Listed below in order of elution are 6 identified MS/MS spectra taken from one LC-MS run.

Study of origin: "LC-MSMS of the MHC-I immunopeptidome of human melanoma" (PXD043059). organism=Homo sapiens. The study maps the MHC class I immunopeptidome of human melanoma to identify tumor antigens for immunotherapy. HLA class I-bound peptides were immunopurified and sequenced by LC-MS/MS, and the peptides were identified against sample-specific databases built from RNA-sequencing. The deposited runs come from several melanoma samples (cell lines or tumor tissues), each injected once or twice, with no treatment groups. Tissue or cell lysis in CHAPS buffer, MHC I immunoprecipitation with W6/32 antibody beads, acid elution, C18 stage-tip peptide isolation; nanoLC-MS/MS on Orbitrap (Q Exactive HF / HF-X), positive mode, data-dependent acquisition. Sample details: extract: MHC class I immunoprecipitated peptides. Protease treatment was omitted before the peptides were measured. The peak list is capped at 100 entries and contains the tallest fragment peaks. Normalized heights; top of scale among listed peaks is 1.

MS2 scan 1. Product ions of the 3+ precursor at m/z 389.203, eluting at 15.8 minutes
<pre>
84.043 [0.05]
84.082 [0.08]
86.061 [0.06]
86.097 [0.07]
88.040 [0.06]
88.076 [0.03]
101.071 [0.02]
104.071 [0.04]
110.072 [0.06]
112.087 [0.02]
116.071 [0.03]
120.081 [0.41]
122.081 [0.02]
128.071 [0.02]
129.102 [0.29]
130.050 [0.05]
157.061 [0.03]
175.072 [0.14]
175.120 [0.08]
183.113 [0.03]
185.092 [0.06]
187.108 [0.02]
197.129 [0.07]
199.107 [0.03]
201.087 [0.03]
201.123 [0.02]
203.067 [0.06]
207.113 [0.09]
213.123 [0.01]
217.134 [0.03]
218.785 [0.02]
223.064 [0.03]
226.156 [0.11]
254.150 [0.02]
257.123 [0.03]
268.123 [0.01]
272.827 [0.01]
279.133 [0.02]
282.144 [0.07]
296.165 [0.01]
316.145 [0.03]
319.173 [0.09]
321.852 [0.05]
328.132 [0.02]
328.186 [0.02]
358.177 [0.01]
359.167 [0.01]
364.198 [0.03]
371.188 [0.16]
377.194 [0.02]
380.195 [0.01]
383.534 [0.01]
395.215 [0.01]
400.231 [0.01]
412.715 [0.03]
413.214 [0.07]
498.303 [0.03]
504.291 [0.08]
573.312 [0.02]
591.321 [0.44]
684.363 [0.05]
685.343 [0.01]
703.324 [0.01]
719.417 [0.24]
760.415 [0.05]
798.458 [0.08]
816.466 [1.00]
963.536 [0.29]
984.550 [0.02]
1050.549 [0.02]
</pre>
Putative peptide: DSFPKSGKSGR
Confidence in the match: 0.99
Matched intensity: 63%
Cleavages seen: 7 of 10
Peak assignments: 84.082 [imm(K-NH3)] | 88.040 [a1] | 112.087 [imm(R-NH3)] | 120.081 [imm(F)] | 175.072 [a2] | 175.120 [y1] | 203.067 [b2] | 226.156 [internal PK] | 272.827 [y8+++] | 296.165 [y6++] | 319.173 [y3] | 321.852 [y9+++] | 498.303 [internal PKSGK] | 504.291 [y5] | 573.312 [y6-H2O] | 591.321 [y6] | 719.417 [y7] | 798.458 [y8-H2O] | 816.466 [y8] | 963.536 [y9]

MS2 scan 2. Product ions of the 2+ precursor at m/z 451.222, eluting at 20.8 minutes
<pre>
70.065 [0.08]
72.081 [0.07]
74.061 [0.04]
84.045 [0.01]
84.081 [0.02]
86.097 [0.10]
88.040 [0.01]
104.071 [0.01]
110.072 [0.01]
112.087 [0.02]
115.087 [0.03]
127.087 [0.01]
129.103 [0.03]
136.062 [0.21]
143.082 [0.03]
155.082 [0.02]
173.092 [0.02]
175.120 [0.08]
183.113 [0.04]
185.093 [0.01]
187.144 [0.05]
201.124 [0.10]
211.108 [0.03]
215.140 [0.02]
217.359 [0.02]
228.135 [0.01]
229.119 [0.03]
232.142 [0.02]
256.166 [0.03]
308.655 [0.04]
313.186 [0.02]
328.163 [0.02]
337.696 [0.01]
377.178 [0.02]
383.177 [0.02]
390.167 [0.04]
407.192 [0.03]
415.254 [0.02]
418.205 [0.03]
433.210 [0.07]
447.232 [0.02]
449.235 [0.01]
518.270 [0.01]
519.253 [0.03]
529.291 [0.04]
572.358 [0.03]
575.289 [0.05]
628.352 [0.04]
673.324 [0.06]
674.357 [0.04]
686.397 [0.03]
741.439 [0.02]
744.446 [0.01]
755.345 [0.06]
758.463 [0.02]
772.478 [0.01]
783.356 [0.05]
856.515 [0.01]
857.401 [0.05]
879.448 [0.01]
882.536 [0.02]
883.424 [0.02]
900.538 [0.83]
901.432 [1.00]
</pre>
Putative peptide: EVGPTGEGR
Confidence in the match: 0.90
Matched intensity: 17%
Cleavages seen: 6 of 8
Peak assignments: 70.065 [imm(P)] | 72.081 [imm(V)] | 74.061 [imm(T)] | 84.045 [imm(E-H2O)] | 112.087 [imm(R-NH3)] | 175.120 [y1] | 201.124 [a2] | 211.108 [b2-H2O] | 229.119 [b2] | 232.142 [y2] | 308.655 [y6++] | 328.163 [y7-H2O++] | 418.205 [y4] | 519.253 [y5] | 673.324 [y7]

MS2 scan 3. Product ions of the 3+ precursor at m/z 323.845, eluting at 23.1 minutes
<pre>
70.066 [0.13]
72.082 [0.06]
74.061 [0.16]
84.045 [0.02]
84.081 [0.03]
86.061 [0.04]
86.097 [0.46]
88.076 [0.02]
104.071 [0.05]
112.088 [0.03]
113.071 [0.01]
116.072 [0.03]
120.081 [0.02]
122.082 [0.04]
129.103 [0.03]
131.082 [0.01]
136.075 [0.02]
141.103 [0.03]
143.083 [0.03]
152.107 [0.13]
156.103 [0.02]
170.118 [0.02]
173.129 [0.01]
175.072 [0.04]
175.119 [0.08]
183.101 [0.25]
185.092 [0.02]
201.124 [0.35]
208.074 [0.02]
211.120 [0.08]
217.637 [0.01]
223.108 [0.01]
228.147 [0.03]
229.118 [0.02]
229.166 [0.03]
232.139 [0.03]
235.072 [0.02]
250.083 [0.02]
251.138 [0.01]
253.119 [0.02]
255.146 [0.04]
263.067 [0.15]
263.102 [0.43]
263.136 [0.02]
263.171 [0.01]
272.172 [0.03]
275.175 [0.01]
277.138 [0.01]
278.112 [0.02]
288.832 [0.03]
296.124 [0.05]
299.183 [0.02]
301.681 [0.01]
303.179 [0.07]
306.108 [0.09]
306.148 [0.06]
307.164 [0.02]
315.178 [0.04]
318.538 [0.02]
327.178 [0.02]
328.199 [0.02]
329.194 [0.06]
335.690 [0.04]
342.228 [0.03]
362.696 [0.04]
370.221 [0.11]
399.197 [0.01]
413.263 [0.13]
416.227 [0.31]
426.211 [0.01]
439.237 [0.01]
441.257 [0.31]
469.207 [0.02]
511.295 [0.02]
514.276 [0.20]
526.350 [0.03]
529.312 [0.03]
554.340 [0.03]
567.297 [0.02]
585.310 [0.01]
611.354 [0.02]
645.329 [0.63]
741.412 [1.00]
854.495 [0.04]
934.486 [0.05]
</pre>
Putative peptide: DLARPNAGR
Confidence in the match: 0.95
Matched intensity: 37%
Cleavages seen: 7 of 8
Peak assignments: 70.066 [imm(P)] | 86.097 [imm(L/I)] | 112.088 [imm(R-NH3)] | 175.119 [y1] | 201.124 [a2] | 229.118 [b2] | 232.139 [y2] | 303.179 [y3] | 327.178 [y6-NH3++] | 335.690 [y6++] | 362.696 [y7-NH3++] | 514.276 [y5] | 741.412 [y7] | 854.495 [y8]

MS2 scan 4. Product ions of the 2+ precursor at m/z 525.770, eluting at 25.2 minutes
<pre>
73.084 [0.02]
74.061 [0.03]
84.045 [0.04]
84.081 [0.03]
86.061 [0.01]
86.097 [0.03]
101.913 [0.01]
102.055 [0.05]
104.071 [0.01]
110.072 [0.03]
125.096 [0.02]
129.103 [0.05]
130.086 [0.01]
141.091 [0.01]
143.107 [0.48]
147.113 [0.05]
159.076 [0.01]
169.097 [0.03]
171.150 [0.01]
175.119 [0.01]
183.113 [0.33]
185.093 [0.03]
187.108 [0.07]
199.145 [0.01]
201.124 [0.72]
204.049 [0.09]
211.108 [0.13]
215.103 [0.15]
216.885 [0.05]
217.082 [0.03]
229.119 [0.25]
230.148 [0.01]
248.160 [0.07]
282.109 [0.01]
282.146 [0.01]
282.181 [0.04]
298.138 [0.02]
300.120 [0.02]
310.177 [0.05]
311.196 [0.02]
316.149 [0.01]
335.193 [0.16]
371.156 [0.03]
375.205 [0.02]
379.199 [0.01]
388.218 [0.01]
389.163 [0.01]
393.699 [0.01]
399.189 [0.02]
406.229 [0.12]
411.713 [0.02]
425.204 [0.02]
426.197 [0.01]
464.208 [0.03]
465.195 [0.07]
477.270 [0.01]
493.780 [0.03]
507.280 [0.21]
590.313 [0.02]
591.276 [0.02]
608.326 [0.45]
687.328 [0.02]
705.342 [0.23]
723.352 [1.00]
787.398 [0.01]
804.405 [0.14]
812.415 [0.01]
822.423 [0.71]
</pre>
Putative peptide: EVVDTTASTK
Confidence in the match: 0.99
Matched intensity: 75%
Cleavages seen: 8 of 9
Peak assignments: 74.061 [imm(T)] | 84.045 [imm(E-H2O)] | 84.081 [imm(K-NH3)] | 102.055 [a1] | 129.103 [y1-H2O] | 130.086 [y1-NH3] | 147.113 [y1] | 159.076 [internal AS] | 171.150 [internal VV-CO] | 187.108 [internal VD-CO] | 199.145 [internal VV] | 201.124 [a2] | 211.108 [b2-H2O] | 215.103 [internal VD] | 217.082 [internal DT] | 229.119 [b2] | 230.148 [y2-H2O] | 248.160 [y2] | 298.138 [internal VDT-H2O] | 310.177 [b3-H2O] | 316.149 [internal VDT] | 335.193 [y3] | 388.218 [y4-H2O] | 406.229 [y4] | 411.713 [y8++] | 425.204 [b4-H2O] | 507.280 [y5] | 590.313 [y6-H2O] | 608.326 [y6] | 705.342 [y7-H2O] | 723.352 [y7] | 804.405 [y8-H2O] | 822.423 [y8]

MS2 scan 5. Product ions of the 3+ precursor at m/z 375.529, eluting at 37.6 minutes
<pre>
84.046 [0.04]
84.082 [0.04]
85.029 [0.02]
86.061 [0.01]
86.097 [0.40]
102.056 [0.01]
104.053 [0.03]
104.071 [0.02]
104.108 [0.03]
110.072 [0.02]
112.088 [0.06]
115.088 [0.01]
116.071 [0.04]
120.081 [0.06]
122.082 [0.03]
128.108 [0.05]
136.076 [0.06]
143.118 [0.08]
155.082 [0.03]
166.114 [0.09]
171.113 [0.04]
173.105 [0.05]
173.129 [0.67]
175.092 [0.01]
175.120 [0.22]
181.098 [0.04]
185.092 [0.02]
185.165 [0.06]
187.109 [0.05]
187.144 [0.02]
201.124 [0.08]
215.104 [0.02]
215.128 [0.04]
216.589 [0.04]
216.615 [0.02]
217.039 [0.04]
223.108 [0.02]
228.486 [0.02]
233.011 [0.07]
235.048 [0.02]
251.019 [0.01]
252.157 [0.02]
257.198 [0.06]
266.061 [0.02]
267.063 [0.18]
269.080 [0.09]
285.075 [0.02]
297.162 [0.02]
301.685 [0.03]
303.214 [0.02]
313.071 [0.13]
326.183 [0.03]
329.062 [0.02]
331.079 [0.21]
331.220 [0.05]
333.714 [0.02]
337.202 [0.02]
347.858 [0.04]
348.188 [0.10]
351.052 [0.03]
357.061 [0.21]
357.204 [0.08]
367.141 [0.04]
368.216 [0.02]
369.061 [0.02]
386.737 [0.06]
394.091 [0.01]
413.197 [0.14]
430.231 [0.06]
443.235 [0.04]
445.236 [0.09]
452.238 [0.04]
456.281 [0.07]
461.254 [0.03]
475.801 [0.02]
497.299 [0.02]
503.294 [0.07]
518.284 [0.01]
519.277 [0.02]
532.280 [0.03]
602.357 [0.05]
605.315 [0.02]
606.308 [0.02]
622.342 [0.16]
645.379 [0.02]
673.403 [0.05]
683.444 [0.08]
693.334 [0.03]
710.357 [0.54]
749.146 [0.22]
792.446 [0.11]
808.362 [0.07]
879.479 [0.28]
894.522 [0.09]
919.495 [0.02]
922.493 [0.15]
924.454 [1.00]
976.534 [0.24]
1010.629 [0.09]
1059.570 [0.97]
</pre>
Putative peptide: SIVDSYERR
Confidence in the match: 0.99
Matched intensity: 39%
Cleavages seen: 6 of 8
Peak assignments: 84.046 [imm(E-H2O)] | 86.097 [imm(L/I)] | 102.056 [imm(E)] | 112.088 [imm(R-NH3)] | 136.076 [imm(Y)] | 166.114 [y2++] | 173.129 [a2] | 175.120 [y1] | 201.124 [b2] | 331.220 [y2] | 413.197 [y6++] | 443.235 [y3-NH3] | 519.277 [y8++] | 605.315 [y4-H2O] | 693.334 [y5-NH3] | 710.357 [y5] | 808.362 [y6-NH3] | 924.454 [y7]

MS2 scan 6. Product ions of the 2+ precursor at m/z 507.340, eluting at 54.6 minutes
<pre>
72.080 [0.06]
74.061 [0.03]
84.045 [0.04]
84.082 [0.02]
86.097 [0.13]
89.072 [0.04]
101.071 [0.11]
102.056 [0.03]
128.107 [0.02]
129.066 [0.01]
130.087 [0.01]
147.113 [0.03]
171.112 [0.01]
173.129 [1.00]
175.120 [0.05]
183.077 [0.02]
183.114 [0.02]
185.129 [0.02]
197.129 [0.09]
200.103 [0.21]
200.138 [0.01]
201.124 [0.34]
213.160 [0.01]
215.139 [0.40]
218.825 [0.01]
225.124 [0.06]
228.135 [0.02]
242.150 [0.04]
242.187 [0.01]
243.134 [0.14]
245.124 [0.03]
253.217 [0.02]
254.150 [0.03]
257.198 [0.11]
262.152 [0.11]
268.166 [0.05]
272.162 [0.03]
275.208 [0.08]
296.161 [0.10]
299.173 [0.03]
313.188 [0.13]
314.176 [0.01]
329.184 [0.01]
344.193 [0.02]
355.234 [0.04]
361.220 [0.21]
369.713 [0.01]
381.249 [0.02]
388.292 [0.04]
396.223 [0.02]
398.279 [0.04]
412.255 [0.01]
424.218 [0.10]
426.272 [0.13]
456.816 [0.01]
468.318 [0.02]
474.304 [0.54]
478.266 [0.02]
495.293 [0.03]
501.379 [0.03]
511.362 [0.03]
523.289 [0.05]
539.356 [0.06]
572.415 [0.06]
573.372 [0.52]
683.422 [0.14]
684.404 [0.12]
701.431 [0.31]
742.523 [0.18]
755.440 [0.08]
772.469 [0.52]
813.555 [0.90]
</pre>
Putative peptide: TVAGLALIKK
Confidence in the match: 0.99
Matched intensity: 42%
Cleavages seen: 9 of 9
Peak assignments: 72.080 [imm(V)] | 74.061 [a1] | 84.082 [imm(K-NH3)] | 86.097 [imm(L/I)] | 130.087 [y1-NH3] | 147.113 [y1] | 173.129 [a2] | 183.114 [b2-H2O] | 201.124 [b2] | 228.135 [internal VAG] | 242.150 [internal AGL] | 254.150 [b3-H2O] | 257.198 [y2-H2O] | 272.162 [b3] | 275.208 [y2] | 313.188 [internal AGLA] | 329.184 [b4] | 355.234 [internal GLAL] | 388.292 [y3] | 456.816 [y9++] | 495.293 [b6-H2O] | 501.379 [y4] | 572.415 [y5] | 742.523 [y7] | 813.555 [y8]
Another precursor seems to contribute: ELAQVIVSR (2+), giving 175.120 [y1] | 243.134 [b2] | 262.152 [y2] | 361.220 [y3] | 474.304 [y4] | 573.372 [y5] | 701.431 [y6] | 772.469 [y7]